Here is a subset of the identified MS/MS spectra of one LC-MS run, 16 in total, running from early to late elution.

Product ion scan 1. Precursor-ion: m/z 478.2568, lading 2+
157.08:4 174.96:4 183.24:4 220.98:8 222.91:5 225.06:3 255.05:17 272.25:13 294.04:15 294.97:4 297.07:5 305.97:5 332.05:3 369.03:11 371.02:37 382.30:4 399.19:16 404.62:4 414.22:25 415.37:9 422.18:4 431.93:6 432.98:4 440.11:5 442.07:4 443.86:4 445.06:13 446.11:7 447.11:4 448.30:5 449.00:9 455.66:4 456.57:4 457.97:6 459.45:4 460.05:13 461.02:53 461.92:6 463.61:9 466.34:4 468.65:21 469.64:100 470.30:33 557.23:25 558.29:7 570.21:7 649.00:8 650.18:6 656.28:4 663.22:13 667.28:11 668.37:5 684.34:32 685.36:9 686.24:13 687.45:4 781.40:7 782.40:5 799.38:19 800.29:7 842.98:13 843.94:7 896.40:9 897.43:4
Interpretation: RIEGNNPR
Confidence: confident
Fragment assignments: 174.96: y1 | 272.25: y2 | 557.23: y5 | 686.24: y6 | 799.38: y7 | 399.19: b3 | 570.21: b5 | 684.34: b6 | 157.08: y1-18 | 255.05: y2-17 | 667.28: b6-17 | 371.02: a3 | 656.28: a6 | 469.64: precursor-18^2 | 558.29: y5+i | 685.36: b6+i | 800.29: y7+i

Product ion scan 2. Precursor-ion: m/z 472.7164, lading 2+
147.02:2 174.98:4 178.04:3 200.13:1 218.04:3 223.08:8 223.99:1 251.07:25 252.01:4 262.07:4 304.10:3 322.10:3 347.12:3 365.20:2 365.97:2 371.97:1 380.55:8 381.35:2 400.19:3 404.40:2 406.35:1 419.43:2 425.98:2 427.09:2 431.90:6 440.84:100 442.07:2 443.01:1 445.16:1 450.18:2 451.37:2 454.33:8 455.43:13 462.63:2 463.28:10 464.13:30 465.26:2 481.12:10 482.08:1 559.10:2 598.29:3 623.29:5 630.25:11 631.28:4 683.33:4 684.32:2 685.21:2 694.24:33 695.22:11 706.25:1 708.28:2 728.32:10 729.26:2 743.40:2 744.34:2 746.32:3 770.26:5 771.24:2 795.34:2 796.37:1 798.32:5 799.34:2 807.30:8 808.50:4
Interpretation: HLAM(+15.99)EGDR
Confidence: confident
Fragment assignments: 174.98: y1 | 347.12: y3 | 623.29: y5 | 694.24: y6 | 807.30: y7 | 251.07: b2 | 322.10: b3 | 598.29: b5 | 770.26: b7 | 304.10: b3-18 | 223.08: a2 | 464.13: precursor-18^2 | 695.22: y6+i | 771.24: b7+i | 808.50: y7+i

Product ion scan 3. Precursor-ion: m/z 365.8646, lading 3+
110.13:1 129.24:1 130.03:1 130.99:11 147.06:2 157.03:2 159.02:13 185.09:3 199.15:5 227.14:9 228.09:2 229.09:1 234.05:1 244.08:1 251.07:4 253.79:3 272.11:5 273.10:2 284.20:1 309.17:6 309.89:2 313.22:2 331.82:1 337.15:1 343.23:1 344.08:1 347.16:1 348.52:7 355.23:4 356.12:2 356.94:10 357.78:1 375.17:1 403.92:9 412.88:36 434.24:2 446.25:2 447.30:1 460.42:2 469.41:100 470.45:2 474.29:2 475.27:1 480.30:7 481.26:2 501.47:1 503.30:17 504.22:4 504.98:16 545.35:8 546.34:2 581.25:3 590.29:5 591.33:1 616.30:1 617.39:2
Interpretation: SALPHGVATDK
Confidence: confident
Fragment assignments: 434.24: y4 | 590.29: y6 | 412.88: y8^2 | 469.41: y9^2 | 504.98: y10^2 | 159.02: b2 | 272.11: b3 | 253.79: b5^2 | 403.92: y8-18^2 | 545.35: b6-18 | 130.99: a2 | 546.34: b6-18+i | 591.33: y6+i

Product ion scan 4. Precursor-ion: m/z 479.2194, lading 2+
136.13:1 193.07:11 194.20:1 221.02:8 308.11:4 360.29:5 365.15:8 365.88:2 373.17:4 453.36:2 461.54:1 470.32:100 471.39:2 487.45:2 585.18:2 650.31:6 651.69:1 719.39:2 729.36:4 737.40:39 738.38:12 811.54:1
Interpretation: GYSYNPEK
Confidence: confident
Fragment assignments: 373.17: y3 | 650.31: y5 | 737.40: y6 | 221.02: b2 | 308.11: b3 | 585.18: b5 | 719.39: y6-18 | 360.29: y6-18^2 | 193.07: a2 | 470.32: precursor-18^2 | 136.13: immonium Y | 738.38: y6+i

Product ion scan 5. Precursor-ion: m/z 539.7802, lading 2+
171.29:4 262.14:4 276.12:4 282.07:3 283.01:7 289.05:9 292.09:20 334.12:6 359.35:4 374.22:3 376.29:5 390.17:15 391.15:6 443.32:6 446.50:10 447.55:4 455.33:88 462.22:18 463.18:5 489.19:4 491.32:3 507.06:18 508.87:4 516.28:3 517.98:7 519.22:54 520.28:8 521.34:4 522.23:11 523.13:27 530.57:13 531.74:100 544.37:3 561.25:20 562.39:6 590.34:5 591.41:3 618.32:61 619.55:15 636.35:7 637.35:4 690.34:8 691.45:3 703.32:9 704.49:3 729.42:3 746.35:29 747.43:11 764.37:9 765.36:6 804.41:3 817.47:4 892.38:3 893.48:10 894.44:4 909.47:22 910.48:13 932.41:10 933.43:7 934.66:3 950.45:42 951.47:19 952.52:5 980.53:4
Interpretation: KGEGAFLNDK
Confidence: confident
Fragment assignments: 262.14: y2 | 376.29: y3 | 489.19: y4 | 636.35: y5 | 764.37: y7 | 893.48: y8 | 950.45: y9 | 443.32: b5 | 590.34: b6 | 703.32: b7 | 817.47: b8 | 932.41: b9 | 618.32: y5-18 | 690.34: y6-17 | 746.35: y7-18 | 530.57: precursor-18^2 | 531.74: precursor-17^2 | 637.35: y5+i | 691.45: y6-17+i | 704.49: b7+i | 747.43: y7-18+i | 765.36: y7+i | 894.44: y8+i | 951.47: y9+i

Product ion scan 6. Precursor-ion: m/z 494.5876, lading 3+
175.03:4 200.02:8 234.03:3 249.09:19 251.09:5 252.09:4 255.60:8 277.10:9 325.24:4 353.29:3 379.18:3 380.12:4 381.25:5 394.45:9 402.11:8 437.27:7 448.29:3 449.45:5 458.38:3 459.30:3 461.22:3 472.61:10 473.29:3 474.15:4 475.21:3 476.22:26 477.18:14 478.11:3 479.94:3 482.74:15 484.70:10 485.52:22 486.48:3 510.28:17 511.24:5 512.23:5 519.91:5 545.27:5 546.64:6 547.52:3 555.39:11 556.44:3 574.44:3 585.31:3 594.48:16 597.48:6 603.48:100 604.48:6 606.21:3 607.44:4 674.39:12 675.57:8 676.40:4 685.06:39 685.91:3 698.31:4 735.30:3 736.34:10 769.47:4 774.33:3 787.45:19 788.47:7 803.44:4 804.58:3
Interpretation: IYLDHAATSPTHR
Confidence: confident
Fragment assignments: 175.03: y1 | 510.28: y4 | 698.31: y6 | 769.47: y7 | 603.48: y11^2 | 685.06: y12^2 | 277.10: b2 | 594.48: y11-18^2 | 249.09: a2 | 511.24: y4+i

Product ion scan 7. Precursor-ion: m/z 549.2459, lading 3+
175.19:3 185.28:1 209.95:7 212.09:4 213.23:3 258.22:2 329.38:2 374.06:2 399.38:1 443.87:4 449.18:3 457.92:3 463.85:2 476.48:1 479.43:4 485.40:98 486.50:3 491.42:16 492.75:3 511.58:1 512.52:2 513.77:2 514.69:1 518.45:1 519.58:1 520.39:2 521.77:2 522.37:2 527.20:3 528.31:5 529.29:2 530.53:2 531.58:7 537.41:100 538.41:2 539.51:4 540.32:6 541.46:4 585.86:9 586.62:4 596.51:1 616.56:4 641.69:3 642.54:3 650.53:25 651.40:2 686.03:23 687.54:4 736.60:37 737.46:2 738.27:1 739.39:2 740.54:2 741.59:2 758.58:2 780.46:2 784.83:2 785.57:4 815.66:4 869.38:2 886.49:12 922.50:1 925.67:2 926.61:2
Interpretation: SSTAEDANEVC(+57.02)GHIR
Confidence: confident
Fragment assignments: 642.54: y5 | 741.59: y6 | 492.75: y8^2 | 528.31: y9^2 | 585.86: y10^2 | 650.53: y11^2 | 686.03: y12^2 | 491.42: y13^3 | 485.40: y13-18^3 | 258.22: b3-18 | 736.60: y13^2 or b14^2

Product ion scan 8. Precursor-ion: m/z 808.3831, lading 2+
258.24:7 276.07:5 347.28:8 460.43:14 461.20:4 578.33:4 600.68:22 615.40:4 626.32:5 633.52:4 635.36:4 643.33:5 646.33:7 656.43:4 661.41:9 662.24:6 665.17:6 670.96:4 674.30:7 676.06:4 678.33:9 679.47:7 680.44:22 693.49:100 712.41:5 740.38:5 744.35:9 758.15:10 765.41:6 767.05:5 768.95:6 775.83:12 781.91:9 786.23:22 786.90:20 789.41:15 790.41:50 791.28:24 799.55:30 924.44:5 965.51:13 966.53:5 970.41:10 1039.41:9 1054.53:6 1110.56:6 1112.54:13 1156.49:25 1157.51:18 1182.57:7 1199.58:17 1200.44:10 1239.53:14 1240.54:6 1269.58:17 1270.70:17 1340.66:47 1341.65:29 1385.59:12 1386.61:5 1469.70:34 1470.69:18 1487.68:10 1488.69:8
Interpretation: TEGESFYRGELAEK
Confidence: confident
Fragment assignments: 276.07: y2 | 347.28: y3 | 460.43: y4 | 646.33: y6 | 965.51: y8 | 1112.54: y9 | 1199.58: y10 | 1385.59: y12 | 693.49: y12^2 | 758.15: y13^2 | 970.41: b8 | 1156.49: b10 | 1269.58: b11 | 635.36: b11^2 | 1340.66: b12 | 670.96: b12^2 | 1469.70: b13 | 258.24: y2-18 | 1182.57: y10-17 | 799.55: precursor-18^2 | 966.53: y8+i | 1157.51: b10+i | 1200.44: y10+i | 1341.65: b12+i | 1386.61: y12+i | 1470.69: b13+i

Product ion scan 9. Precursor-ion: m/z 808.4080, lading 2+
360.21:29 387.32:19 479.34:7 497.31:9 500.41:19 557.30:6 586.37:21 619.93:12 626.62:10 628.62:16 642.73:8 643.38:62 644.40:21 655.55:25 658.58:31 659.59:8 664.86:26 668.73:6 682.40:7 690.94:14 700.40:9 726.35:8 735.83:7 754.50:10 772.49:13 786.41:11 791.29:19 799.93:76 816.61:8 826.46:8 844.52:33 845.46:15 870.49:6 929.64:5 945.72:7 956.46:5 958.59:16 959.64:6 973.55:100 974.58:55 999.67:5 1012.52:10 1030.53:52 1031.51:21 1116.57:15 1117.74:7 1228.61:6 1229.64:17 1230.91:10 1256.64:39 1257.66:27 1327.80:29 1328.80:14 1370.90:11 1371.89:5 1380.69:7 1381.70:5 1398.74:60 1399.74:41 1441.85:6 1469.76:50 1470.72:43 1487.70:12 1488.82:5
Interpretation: RTEIGTWEGPEAAAK
Confidence: confident
Fragment assignments: 360.21: y4 | 586.37: y6 | 643.38: y7 | 772.49: y8 | 958.59: y9 | 1116.57: y11 | 1229.64: y12 | 387.32: b3 | 500.41: b4 | 557.30: b5 | 658.58: b6 | 844.52: b7 | 973.55: b8 | 1030.53: b9 | 1256.64: b11 | 1327.80: b12 | 1398.74: b13 | 1469.76: b14 | 754.50: y8-18 | 826.46: b7-18 | 956.46: b8-17 | 1012.52: b9-18 | 1380.69: b13-18 | 1228.61: a11 | 644.40: y7+i | 659.59: b6+i | 845.46: b7+i | 959.64: y9+i | 974.58: b8+i | 1031.51: b9+i | 1117.74: y11+i | 1257.66: b11+i | 1328.80: b12+i | 1399.74: b13+i | 1470.72: b14+i

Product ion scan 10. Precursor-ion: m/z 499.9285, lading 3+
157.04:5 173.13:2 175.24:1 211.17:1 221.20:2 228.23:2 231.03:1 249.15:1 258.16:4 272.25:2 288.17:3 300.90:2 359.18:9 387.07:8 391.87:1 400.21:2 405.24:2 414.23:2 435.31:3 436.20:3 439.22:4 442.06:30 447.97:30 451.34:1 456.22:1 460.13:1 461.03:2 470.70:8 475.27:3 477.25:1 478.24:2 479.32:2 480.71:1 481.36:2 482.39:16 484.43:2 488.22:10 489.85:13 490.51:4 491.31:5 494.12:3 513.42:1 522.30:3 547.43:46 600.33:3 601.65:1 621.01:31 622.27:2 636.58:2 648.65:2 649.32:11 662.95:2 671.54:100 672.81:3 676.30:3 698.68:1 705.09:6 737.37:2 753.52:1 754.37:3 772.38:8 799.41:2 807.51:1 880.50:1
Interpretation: GVTFDTGGYSIKPR
Confidence: confident
Fragment assignments: 400.21: y3 | 600.33: y5 | 300.90: y5^2 | 439.22: y8^2 | 489.85: y9^2 | 547.43: y10^2 | 621.01: y11^2 | 671.54: y12^2 | 447.97: y12^3 | 258.16: b3 | 387.07: b4-18 | 359.18: b8-18^2 or y10-18^3 | 442.06: y12-18^3 or b13^3 | 494.12: precursor-18^3

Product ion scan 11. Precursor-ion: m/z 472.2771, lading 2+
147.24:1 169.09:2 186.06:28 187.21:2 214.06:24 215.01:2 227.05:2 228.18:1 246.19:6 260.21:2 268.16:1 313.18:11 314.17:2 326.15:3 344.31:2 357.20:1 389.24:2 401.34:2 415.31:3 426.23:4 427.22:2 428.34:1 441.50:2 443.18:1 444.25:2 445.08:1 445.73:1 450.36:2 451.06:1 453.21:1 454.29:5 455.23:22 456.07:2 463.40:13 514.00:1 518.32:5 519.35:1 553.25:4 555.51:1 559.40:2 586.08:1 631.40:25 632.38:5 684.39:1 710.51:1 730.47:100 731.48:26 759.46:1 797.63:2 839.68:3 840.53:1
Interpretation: NVVLEEIK
Confidence: confident
Fragment assignments: 518.32: y4 | 631.40: y5 | 730.47: y6 | 415.31: y7^2 | 214.06: b2 | 313.18: b3 | 426.23: b4 | 186.06: a2 | 463.40: precursor-18^2 | 519.35: y4+i | 632.38: y5+i | 731.48: y6+i

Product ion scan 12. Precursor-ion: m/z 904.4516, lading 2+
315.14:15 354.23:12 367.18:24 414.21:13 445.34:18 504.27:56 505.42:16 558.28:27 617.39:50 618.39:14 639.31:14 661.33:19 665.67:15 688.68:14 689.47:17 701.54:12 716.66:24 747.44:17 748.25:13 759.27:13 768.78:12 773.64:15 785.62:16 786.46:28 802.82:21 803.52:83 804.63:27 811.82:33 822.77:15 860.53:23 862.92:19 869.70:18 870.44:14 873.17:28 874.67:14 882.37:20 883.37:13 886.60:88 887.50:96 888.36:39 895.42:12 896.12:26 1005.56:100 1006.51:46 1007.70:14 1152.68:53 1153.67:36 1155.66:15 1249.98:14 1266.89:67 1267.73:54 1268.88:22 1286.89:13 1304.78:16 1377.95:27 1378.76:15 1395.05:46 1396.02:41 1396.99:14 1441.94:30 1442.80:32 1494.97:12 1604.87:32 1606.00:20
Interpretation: GEQVQNFTTSVIHYGK
Confidence: confident
Fragment assignments: 367.18: y3 | 504.27: y4 | 617.39: y5 | 716.66: y6 | 1152.68: y10 | 1266.89: y11 | 1395.05: y12 | 747.44: y13^2 | 811.82: y14^2 | 315.14: b3 | 414.21: b4 | 1304.78: b12 | 1441.94: b13 | 1604.87: b14 | 639.31: b6-17 | 785.62: y7-18 or b7-18 | 786.46: b7-17 or y7-17 | 803.52: y7 or b7 | 887.50: b8-17 or y8-17 | 1005.56: y9 or b9 | 895.42: precursor-18^2 | 505.42: y4+i | 618.39: y5+i | 1153.67: y10+i | 1267.73: y11+i | 1396.02: y12+i | 1442.80: b13+i | 1606.00: b14+i

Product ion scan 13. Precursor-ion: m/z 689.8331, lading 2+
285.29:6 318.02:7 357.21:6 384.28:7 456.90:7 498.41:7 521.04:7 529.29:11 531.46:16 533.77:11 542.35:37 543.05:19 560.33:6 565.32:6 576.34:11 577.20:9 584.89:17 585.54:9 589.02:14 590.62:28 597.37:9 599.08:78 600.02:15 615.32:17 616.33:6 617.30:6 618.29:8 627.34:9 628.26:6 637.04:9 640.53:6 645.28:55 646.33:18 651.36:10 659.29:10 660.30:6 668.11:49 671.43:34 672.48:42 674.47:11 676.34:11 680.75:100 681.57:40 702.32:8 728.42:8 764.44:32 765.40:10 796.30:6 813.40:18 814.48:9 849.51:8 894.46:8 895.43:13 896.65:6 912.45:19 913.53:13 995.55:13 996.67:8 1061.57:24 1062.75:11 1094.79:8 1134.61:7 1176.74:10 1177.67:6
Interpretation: MADPTVIEEVM(+15.99)K
Confidence: probable
Fragment assignments: 651.36: y5 | 764.44: y6 | 1061.57: y9 | 531.46: y9^2 | 1176.74: y10 | 589.02: y10^2 | 318.02: b3 | 615.32: b6 | 728.42: b7 | 498.41: b5-18 | 597.37: b6-18 | 680.75: precursor-18^2 | 616.33: b6+i | 765.40: y6+i | 1062.75: y9+i | 1177.67: y10+i

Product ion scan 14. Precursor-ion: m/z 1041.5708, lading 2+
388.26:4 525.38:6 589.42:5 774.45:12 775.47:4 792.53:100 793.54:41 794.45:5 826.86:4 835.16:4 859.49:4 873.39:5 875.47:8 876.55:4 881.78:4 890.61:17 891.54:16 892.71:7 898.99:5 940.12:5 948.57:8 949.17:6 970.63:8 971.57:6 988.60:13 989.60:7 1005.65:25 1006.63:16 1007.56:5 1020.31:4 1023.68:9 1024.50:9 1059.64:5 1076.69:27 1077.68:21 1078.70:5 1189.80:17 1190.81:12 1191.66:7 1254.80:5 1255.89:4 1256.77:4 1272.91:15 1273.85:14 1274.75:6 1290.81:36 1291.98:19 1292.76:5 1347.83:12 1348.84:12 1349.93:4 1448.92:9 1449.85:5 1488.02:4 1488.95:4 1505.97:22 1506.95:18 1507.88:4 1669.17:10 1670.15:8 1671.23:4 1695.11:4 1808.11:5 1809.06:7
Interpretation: SVVQYGTGTLANVPGLHIAGK
Confidence: confident
Fragment assignments: 388.26: y4 | 525.38: y5 | 792.53: y8 | 1005.65: y10 | 1076.69: y11 | 1189.80: y12 | 1290.81: y13 | 1347.83: y14 | 1448.92: y15 | 1505.97: y16 | 1669.17: y17 | 835.16: y17^2 | 898.99: y18^2 | 948.57: y19^2 | 1006.63: b10 | 1077.68: b11 | 1191.66: b12 | 1695.11: b17 | 1808.11: b18 | 1488.02: y16-18 | 1488.95: y16-17 | 774.45: b8-18 | 875.47: b9-18 | 988.60: b10-18 or y10-17 | 793.54: y8+i | 1007.56: b10+i | 1078.70: b11+i | 1190.81: y12+i | 1291.98: y13+i | 1348.84: y14+i | 1449.85: y15+i | 1506.95: y16+i | 1670.15: y17+i | 1809.06: b18+i

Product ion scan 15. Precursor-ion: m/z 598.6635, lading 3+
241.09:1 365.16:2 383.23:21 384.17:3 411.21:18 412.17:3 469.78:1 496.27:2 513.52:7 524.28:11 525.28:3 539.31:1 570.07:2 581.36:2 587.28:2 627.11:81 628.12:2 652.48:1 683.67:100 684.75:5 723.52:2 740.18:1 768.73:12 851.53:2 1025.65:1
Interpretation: EEGILGGISSGAAIHAALK
Confidence: confident
Fragment assignments: 652.48: y6 | 723.52: y7 | 851.53: y9 | 1025.65: y11 | 513.52: y11^2 | 627.11: y14^2 | 683.67: y15^2 | 768.73: y17^2 | 411.21: b4-18 | 524.28: b5-18 | 581.36: b6-18 | 412.17: b4-18+i | 525.28: b5-18+i

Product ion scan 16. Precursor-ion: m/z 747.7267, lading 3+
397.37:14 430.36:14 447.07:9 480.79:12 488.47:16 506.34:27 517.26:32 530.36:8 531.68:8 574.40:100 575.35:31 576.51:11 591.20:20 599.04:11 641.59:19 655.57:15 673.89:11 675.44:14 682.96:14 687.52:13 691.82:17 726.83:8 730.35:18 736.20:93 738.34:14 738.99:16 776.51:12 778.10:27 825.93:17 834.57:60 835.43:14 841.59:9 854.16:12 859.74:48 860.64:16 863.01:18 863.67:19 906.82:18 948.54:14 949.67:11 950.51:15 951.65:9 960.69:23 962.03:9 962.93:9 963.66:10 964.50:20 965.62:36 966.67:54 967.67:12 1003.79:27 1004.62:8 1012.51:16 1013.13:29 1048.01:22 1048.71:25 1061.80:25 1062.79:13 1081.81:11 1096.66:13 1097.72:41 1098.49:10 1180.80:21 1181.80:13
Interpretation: KYITPYADEVTTDGLGSLVAK
Confidence: confident
Fragment assignments: 430.36: y4 | 517.26: y5 | 574.40: y6 | 687.52: y7 | 859.74: y9 | 960.69: y10 | 1061.80: y11 | 531.68: y11^2 | 506.34: b4 | 1081.81: b9 | 1180.80: b10 | 591.20: b10^2 | 641.59: b11^2 | 778.10: b14^2 | 834.57: b15^2 | 863.01: b16^2 | 906.82: b17^2 | 726.83: y8-18 | 841.59: y9-18 | 966.67: y19-18^2 | 488.47: b4-18 | 575.35: y6+i | 860.64: y9+i | 1062.79: y11+i | 1181.80: b10+i

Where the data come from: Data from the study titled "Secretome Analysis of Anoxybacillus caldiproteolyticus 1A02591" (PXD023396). The sample originates from Thermaerobacillus caldiproteolyticus. Experimental condition: strain: 1A02591; material: culture supernatant (secretome); medium: casein medium (0.3% casein, 0.2% yeast extract, artificial seawater, pH 7.5); time: 12 h growth at 55°C; extract: TCA/acetone precipitated proteins, trypsin digest; genome: JAEILW000000000. The proteins were cleaved with trypsin. The fragmentation method was CID, and the measurements were made on LTQ Orbitrap Elite. Fragments were measured at unit resolution, so match them within 0.5 m/z.